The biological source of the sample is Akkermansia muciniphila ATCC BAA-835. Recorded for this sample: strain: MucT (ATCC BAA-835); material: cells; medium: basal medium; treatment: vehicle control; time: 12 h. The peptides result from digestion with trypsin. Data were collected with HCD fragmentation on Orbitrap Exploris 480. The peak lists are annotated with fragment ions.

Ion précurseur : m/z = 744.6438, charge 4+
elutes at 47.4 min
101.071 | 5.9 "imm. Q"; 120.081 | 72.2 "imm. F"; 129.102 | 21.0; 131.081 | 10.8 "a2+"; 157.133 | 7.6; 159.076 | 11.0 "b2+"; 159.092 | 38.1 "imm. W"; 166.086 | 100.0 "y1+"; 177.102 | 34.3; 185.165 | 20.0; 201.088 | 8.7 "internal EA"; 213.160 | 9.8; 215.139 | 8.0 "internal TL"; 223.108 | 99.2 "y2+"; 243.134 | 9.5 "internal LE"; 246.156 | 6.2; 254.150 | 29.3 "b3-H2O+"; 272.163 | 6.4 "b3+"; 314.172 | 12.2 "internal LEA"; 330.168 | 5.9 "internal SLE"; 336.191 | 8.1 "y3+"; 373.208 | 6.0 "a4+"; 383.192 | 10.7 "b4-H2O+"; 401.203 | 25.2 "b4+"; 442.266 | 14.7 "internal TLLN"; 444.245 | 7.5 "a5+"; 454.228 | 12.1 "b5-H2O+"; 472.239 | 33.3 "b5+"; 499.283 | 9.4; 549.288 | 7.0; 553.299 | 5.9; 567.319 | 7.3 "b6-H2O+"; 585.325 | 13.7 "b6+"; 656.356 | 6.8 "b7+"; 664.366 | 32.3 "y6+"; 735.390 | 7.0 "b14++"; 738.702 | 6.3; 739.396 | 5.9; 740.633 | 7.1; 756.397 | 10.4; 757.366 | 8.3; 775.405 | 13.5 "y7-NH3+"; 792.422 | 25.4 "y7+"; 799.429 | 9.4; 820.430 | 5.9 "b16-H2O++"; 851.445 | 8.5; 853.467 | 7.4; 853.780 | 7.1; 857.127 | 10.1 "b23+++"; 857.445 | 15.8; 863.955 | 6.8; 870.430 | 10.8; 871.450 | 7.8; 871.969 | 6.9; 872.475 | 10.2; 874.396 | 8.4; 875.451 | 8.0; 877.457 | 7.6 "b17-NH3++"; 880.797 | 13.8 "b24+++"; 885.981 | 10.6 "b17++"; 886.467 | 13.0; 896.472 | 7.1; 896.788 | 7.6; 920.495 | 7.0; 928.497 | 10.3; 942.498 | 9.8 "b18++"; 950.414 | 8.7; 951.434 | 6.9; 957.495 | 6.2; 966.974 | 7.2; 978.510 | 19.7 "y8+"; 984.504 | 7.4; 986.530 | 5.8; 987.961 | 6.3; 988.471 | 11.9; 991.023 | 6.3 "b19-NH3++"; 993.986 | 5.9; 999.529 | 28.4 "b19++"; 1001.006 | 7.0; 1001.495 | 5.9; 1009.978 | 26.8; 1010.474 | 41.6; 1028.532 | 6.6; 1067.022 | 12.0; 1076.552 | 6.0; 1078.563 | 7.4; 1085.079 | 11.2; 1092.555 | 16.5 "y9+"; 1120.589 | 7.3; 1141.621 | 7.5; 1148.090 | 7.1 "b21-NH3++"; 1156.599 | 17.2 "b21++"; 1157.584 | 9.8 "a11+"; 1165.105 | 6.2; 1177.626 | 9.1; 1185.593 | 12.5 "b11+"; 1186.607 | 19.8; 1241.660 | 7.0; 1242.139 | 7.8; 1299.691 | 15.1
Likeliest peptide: ASLEAIAEDREKGVSTLLNWQKEALGF [confident, 99%]
Modified residues: none
Formula: C132H211N35O43
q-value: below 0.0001
Taxon: Akkermansia muciniphila
Order taken from the database: A1-S2, E8-E11, K12-V14, S15-L17, K22-E23